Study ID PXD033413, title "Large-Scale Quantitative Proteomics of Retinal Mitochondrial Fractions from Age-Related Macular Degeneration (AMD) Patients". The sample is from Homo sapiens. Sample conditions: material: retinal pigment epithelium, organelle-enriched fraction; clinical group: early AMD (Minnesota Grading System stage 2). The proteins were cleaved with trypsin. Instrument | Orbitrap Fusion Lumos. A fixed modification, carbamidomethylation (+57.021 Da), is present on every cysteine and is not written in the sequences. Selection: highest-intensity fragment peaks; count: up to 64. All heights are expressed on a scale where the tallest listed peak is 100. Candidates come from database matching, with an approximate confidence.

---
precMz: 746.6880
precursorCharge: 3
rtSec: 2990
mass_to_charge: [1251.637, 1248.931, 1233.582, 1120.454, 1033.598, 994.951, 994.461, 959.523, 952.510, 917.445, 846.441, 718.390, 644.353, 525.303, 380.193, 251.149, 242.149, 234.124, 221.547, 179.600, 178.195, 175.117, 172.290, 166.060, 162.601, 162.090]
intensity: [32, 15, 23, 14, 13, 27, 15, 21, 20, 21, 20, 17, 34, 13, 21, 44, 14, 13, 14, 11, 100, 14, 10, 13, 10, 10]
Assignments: 251.149: b2, 644.353: y5, 1233.582: y10, 380.193: b3, 994.461: y17^2+, 175.117: y1
Best match: IHEISCGAHSTQCIPVSWR
Conf.: 90%
Error: -2.2 ppm; Intensity explained: 27%; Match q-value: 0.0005; Measured neutral mass: 2237.042 Da